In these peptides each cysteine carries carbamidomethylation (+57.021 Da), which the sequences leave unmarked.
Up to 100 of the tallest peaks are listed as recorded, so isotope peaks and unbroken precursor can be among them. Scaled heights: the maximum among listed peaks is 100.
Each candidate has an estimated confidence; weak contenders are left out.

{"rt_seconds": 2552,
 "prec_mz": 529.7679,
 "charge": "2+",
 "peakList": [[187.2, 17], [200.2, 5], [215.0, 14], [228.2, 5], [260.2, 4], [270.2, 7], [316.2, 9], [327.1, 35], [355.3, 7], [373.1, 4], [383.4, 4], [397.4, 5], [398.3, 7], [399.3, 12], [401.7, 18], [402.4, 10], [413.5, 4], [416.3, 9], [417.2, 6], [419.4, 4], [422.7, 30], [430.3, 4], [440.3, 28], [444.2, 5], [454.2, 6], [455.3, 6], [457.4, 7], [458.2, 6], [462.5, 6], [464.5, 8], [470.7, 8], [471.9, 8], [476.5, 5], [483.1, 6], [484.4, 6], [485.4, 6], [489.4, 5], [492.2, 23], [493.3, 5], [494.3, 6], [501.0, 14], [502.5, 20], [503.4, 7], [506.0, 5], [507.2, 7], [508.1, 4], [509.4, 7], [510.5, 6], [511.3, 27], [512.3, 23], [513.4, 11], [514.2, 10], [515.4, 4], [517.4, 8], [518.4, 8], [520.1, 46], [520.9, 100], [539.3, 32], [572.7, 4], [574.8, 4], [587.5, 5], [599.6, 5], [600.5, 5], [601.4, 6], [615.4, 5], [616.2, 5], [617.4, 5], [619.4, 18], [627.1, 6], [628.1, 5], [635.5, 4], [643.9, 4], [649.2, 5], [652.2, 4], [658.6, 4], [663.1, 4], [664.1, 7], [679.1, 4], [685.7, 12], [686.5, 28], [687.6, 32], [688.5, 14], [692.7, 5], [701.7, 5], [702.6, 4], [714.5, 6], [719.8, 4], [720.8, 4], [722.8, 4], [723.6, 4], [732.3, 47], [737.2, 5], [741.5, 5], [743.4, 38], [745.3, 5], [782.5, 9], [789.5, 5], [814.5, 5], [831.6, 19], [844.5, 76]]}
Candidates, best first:
1. DVTGFVLGGHG: high, 99%
Modified residues: none | Molecular formula: C47H71N13O15 | Calculated monoisotopic mass: 1057.5193 Da | Precursor error: +1.9 ppm | Share of listed intensity explained: 43% | Backbone bonds with an ion: 7 of 10 | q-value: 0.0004 | Organism: Bacillus subtilis | Observed mass: 1057.521 Da | Specificity: one end was not made by the enzyme | Stretches of unproven order: D1-V2, G9-G11
Explained peaks:
520.9: precursor-H2O++
844.5: y9
732.3: b7
743.4: y8
327.1: y4
539.3: y6
422.7: y9++
440.3: y5
686.5: y7
619.4: b6
187.2: a2
215.0: b2
316.2: b3
355.3: b4-H2O
601.4: b6-H2O
714.5: b7-H2O
789.5: b8
373.1: b4

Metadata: The sample originates from Bacillus subtilis subsp. subtilis str. 168. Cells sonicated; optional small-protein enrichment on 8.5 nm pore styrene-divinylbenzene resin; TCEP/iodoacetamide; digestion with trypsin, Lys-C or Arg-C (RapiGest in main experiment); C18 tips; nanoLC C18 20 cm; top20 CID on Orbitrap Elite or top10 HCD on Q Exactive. Conditions of this sample: strain: 168 trp+; material: cells (intracellular proteins); extract: Lys-C digest; method: LTQ Orbitrap Elite, CID. Digestion enzyme: trypsin. Fragment ions were generated by CID. Fragment masses are of low resolution, good to about 0.5 m/z.